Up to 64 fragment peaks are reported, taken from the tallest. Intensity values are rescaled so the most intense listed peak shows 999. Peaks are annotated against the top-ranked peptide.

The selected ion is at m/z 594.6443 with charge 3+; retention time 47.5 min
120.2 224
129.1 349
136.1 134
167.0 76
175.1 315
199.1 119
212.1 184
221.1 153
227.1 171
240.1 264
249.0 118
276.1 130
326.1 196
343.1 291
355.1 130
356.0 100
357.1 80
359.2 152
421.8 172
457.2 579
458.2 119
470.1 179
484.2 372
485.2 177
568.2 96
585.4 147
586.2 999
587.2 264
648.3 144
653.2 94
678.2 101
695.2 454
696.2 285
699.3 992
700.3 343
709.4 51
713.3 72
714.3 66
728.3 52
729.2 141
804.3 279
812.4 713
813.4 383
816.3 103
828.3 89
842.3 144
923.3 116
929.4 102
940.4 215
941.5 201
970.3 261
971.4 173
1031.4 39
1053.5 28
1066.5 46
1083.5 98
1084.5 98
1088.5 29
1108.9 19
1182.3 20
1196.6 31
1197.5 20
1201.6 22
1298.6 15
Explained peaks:
175.1 y1
343.1 y3
457.2 y4
586.2 y5
699.3 y6
812.4 y7
940.4 y8
1201.6 y10
1298.6 y11
355.1 b3
484.2 b4
695.2 b6
842.3 b7
421.8 b7^2
970.3 b8
1083.5 b9
1196.6 b10
804.3 b14^2
326.1 y3-NH3
568.2 y5-H2O
240.1 b2-H2O
678.2 b6-NH3
1066.5 b9-NH3
458.2 y4 M+1
587.2 y5 M+1
700.3 y6 M+1
813.4 y7 M+1
971.4 b8 M+1
1197.5 b10 M+1
Ranked matches: {"KEPEPNFQLLENPAR": 0.99}
Modified residues: none | Molecular formula: C79H124N22O25 | Backbone bonds with an ion: 11 of 14 | Measured neutral mass: 1780.911 Da | Order not shown by the fragments: K1-P3, P13-A14

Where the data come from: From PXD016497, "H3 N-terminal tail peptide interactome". The sample is from Xenopus laevis. Sample conditions: material: egg extract; extract: biotinylated H3.3 N-terminal tail peptide pull-down, streptavidin beads. Proteolysis: trypsin. The fragmentation method was HCD, and the measurements were made on Orbitrap Fusion. Fragment m/z values are accurate only to about 0.5.